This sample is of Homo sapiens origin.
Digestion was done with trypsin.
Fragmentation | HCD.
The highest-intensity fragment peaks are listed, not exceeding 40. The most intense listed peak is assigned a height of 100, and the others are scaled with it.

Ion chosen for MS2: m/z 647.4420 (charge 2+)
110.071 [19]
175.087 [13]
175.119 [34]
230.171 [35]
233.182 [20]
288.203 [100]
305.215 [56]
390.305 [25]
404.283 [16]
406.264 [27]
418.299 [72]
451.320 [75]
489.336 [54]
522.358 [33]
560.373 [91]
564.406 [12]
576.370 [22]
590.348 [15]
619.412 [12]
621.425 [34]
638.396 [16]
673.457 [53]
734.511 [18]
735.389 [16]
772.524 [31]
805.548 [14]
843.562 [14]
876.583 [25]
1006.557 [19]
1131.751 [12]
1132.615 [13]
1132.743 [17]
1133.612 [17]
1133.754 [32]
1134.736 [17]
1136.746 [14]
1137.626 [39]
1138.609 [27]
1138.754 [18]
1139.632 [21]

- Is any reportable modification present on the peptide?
  Yes, specifically a TMTpro tag on the N-terminus and a TMTpro tag on K7.

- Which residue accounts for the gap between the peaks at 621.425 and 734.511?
  The observed gap, 113.086, agrees with the residue mass of leucine or isoleucine (L/I), 113.084.

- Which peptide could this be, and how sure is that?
  1. [+304.2071]-LAAIVAK[+304.2071] (99%)

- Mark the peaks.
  {"305.215": "cleaved tag", "390.305": "a1", "418.299": "b1", "451.320": "y1", "489.336": "b2", "522.358": "y2", "560.373": "b3", "621.425": "y3", "673.457": "b4", "734.511": "y4", "772.524": "b5", "805.548": "y5", "843.562": "b6", "876.583": "y6"}

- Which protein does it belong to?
  Large ribosomal subunit protein uL13 (RPL13A, P40429), residues 19 to 25.

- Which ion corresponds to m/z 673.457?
  mz=673.457; ion=b4; description=the first 4 residues (LAAI), charge 1+

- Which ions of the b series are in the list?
  b1, b2, b3, b4, b5 and b6.

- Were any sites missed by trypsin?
  Missed cleavages: none.